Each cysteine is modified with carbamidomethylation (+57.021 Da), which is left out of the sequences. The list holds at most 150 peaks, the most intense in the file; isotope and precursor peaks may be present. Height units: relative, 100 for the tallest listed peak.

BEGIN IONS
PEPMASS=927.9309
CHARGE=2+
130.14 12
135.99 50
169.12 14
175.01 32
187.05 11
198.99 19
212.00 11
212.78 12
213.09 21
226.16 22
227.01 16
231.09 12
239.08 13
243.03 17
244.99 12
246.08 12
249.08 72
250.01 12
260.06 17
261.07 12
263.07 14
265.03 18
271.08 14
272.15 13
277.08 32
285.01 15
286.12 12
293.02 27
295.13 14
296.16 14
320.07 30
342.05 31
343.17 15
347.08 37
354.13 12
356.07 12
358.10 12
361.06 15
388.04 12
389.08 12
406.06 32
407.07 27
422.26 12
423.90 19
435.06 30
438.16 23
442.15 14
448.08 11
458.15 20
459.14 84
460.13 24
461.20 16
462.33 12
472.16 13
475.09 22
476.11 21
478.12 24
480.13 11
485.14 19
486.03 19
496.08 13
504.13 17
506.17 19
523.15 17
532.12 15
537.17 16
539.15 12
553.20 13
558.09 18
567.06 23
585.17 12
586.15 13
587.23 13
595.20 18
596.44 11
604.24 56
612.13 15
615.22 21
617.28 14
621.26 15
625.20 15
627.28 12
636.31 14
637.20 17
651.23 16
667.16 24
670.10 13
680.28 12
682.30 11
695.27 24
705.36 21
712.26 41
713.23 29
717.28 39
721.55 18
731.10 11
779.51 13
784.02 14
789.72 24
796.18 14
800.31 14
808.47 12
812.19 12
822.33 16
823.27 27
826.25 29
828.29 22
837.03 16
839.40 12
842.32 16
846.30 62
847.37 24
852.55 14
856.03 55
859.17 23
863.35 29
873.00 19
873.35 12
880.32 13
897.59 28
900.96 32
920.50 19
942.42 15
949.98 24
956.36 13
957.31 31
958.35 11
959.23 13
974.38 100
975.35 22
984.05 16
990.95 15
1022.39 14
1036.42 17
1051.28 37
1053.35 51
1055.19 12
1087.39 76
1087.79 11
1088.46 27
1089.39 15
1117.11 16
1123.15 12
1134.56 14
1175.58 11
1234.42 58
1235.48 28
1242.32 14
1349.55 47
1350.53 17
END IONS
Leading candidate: VSDGFDFLQEIQEGDR
ID confidence: confident
Modifications: none
Mass error: +2.2 ppm
Share of listed intensity explained: 28%
Backbone bonds with an ion: 11 of 15
Measured neutral mass: 1853.847 Da
Order not shown by the fragments: V1-S2, D3-F5, G14-D15
Ion assignments: 175.01 (y1); 347.08 (y3); 476.11 (y4); 604.24 (y5); 717.28 (y6); 846.30 (y7); 974.38 (y8); 1087.39 (y9); 1234.42 (y10); 1349.55 (y11); 187.05 (b2); 506.17 (b5); 621.26 (b6); 458.15 (y4-H2O); 459.14 (y4-NH3); 586.15 (y5-H2O); 828.29 (y7-H2O); 956.36 (y8-H2O); 169.12 (b2-H2O); 863.35 (b8-H2O); 478.12 (a5); 460.13 (y4-NH3 iso1); 847.37 (y7 iso1); 975.35 (y8 iso1); 1235.48 (y10 iso1); 1350.53 (y11 iso1)

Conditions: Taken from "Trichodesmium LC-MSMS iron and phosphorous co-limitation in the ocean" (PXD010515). Organism of origin: Trichodesmium erythraeum IMS101. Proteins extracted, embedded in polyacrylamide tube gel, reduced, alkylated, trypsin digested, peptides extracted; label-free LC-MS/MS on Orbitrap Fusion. Sample details: strain: IMS101. Enzyme: trypsin. The instrument used was Orbitrap Fusion. MS2 resolution: low (0.5 m/z tolerance).